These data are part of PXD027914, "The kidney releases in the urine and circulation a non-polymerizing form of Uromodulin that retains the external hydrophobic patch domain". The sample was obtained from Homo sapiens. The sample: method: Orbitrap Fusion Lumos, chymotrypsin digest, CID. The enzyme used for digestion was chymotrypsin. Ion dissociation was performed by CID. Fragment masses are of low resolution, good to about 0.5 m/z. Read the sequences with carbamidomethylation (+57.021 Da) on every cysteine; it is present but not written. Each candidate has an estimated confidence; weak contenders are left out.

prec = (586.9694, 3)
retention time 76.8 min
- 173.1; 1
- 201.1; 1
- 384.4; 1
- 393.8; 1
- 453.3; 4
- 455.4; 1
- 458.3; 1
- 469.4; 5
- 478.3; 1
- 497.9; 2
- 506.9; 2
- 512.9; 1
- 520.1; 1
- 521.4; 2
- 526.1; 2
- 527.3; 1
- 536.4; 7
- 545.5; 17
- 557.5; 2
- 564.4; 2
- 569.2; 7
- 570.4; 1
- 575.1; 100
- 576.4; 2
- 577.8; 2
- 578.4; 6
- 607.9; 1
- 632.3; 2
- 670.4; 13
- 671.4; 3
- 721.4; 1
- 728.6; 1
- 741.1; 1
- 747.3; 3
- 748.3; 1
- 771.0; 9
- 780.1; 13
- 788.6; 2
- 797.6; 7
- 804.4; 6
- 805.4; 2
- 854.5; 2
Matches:
* SIEKVIPSTGDSEHLF, confident
Mods: none
Chemical formula: C78H123N19O27
Precursor mass error: +1.6 ppm
Matched intensity: 41%
Protein match: Cadherin-related family member 2 (CDHR2, Q9BYE9)
Residues: 162-177
Species: Homo sapiens
Neutral mass: 1757.886 Da
Peak labels:
- 173.1; 1 (unknown)
- 201.1; 1 (unknown)
- 384.4; 1 (unknown)
- 393.8; 1 (unknown)
- 453.3; 4 (y8²⁺)
- 455.4; 1 (unknown)
- 458.3; 1 (unknown)
- 469.4; 5 (b9-H2O²⁺)
- 478.3; 1 (unknown)
- 497.9; 2 (b10-H2O²⁺)
- 506.9; 2 (unknown)
- 512.9; 1 (unknown)
- 520.1; 1 (unknown)
- 521.4; 2 (unknown)
- 526.1; 2 (unknown)
- 527.3; 1 (unknown)
- 536.4; 7 (y10-H2O²⁺)
- 545.5; 17 (y10²⁺)
- 557.5; 2 (unknown)
- 564.4; 2 (b11²⁺)
- 569.2; 7 (unknown)
- 570.4; 1 (unknown)
- 575.1; 100 (unknown)
- 576.4; 2 (unknown)
- 577.8; 2 (unknown)
- 578.4; 6 (unknown)
- 607.9; 1 (unknown)
- 632.3; 2 (y5)
- 670.4; 13 (b6)
- 671.4; 3 (b6 isotope)
- 721.4; 1 (unknown)
- 728.6; 1 (unknown)
- 741.1; 1 (unknown)
- 747.3; 3 (y6)
- 748.3; 1 (y6 isotope)
- 771.0; 9 (y14-H2O²⁺)
- 780.1; 13 (y14²⁺)
- 788.6; 2 (b15-H2O²⁺)
- 797.6; 7 (b15²⁺)
- 804.4; 6 (y7)
- 805.4; 2 (y7 isotope)
- 854.5; 2 (b8)